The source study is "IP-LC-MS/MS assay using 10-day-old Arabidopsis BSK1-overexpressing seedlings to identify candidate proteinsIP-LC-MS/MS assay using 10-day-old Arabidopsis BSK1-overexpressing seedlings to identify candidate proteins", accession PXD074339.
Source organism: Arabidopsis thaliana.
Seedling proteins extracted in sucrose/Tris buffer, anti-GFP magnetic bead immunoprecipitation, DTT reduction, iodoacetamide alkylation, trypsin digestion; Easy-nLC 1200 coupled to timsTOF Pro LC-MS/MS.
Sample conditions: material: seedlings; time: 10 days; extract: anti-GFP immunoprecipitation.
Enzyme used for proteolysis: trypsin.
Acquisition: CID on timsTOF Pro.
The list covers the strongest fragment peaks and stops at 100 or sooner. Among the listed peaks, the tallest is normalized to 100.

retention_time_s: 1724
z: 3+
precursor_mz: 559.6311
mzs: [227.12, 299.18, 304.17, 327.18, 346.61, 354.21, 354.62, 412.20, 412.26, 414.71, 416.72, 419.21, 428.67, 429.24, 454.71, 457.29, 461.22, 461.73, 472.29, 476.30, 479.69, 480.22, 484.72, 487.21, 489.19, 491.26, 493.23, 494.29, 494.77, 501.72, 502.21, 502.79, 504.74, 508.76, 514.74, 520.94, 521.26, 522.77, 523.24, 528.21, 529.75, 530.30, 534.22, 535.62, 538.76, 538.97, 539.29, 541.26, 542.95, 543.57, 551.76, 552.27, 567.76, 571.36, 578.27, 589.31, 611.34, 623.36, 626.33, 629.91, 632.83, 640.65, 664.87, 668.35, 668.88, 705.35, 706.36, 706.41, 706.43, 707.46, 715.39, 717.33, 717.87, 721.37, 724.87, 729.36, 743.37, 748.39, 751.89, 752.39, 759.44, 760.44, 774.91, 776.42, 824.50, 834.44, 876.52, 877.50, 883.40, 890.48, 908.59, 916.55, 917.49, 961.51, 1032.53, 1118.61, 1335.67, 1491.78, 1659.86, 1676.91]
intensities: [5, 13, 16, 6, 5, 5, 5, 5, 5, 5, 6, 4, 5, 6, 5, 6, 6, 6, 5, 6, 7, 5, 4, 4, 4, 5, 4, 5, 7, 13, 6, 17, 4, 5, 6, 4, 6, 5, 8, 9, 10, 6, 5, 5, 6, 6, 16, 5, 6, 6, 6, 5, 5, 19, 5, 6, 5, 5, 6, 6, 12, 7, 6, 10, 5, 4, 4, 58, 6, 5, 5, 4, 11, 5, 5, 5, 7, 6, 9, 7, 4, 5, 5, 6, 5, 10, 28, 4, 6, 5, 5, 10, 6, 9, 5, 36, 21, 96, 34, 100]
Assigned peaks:
ion	m/z
y2+	304.17
b9++	494.29
y4+	534.22
y9-NH3++	567.76
b6-NH3+	623.36
y10++	632.83
y11++	668.35
y12++	717.87
b13-NH3++	743.37
b13++	751.89
y11+	1335.67
y13+	1491.78
Peptide call: K(+57.02)GVAINFVTRDDER [0.55] or (+57.02)-KGVAINFVTRDDER [0.20] or anything else [0.25]
The fragments leave the site open.